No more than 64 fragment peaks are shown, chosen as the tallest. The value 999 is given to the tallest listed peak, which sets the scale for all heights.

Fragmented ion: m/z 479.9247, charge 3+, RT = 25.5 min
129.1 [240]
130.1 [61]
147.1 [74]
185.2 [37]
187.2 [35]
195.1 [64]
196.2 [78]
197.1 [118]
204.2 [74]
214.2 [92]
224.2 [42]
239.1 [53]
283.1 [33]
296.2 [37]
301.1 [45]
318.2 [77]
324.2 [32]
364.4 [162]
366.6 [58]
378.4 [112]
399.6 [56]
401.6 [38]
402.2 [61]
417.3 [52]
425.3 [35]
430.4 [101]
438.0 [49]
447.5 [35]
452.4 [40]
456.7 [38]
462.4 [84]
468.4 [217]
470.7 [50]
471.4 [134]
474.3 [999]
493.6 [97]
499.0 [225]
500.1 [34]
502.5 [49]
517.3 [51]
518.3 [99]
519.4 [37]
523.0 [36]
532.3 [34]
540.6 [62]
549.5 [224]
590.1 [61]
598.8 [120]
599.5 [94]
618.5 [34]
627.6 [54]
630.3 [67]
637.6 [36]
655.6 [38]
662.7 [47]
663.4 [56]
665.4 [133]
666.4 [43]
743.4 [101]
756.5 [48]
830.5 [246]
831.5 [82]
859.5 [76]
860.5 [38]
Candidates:
1. QLVTHGHFTVNGK (prob. 99%)
Calculated mass: 1436.7524 Da | Precursor mass error: -0.1 ppm | Bonds covered: 10 of 12 | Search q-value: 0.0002 | Source protein: Small ribosomal subunit protein uS4 (rpsD, B8I807) | Position in protein: 118-130 | Species: Ruminiclostridium cellulolyticum | Precursor neutral mass: 1436.752 Da | Order taken from the database: Q1-L2, G6-H7
Peak assignments: 129.1 is y1-H2O; 147.1 is y1; 187.2 is y2-NH3; 204.2 is y2; 214.2 is a2; 224.2 is b2-H2O; 301.1 is y3-NH3; 318.2 is y3; 378.4 is b7-H2O(2+); 417.3 is y4; 425.3 is b4-NH3; 430.4 is y8(2+); 474.3 is p-H2O(3+); 499.0 is y9(2+); 518.3 is y5; 519.4 is y5 iso1; 549.5 is y10(2+); 598.8 is y11(2+); 665.4 is y6; 666.4 is y6 iso1; 859.5 is y8; 860.5 is y8 iso1

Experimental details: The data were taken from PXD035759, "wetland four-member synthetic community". Experimental condition: organism: Ruminiclostridium cellulolyticum + Desulfovibrio vulgaris + Methanospirillum hungatei + Methanosaeta concilii; strain: H10 + Hildenborough + JF-1 + GP6; material: cells (quad-culture cell pellet); medium: modified VM medium with 10 g/L cellulose. The digest was prepared with trypsin. Fragmentation was carried out by HCD, with LTQ Orbitrap Elite as the instrument. Fragments were measured at unit resolution, so match them within 0.5 m/z.